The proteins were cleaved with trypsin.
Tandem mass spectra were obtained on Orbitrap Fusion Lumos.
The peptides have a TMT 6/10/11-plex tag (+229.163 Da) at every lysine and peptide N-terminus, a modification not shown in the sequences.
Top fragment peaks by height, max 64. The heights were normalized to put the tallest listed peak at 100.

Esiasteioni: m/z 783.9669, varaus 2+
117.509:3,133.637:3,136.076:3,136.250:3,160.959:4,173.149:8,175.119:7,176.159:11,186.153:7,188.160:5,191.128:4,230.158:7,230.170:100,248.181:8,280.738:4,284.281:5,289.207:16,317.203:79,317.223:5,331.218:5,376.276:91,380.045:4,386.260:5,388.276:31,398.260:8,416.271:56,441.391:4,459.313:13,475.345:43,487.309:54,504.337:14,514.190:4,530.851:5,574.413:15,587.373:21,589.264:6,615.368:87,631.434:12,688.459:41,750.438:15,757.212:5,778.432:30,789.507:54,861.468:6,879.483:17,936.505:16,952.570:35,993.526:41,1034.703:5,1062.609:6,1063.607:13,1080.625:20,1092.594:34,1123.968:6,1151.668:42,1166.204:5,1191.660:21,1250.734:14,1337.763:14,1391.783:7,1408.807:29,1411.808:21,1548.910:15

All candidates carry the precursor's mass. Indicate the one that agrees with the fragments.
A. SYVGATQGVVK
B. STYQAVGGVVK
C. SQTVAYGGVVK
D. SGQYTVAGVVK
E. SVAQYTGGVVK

Selected: E, SVAQYTGGVVK. Matched b and y ions by option: 10 for A, 12 for B, 12 for C, 10 for D and 20 for E.

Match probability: 0.99
Annotation: 136.076 [imm. Y]; 230.170 [intact tag]; 289.207 [a1]; 317.203 [b1]; 376.276 [y1]; 388.276 [a2]; 398.260 [b2-H2O]; 416.271 [b2]; 459.313 [a3]; 475.345 [y2]; 487.309 [b3]; 574.413 [y3]; 587.373 [a4]; 615.368 [b4]; 631.434 [y4]; 688.459 [y5]; 750.438 [a5]; 778.432 [b5]; 789.507 [y6]; 861.468 [b6-H2O]; 879.483 [b6]; 936.505 [b7]; 952.570 [y7]; 993.526 [b8]; 1062.609 [y8-H2O]; 1063.607 [y8-NH3]; 1080.625 [y8]; 1092.594 [b9]; 1151.668 [y9]; 1191.660 [b10]; 1250.734 [y10]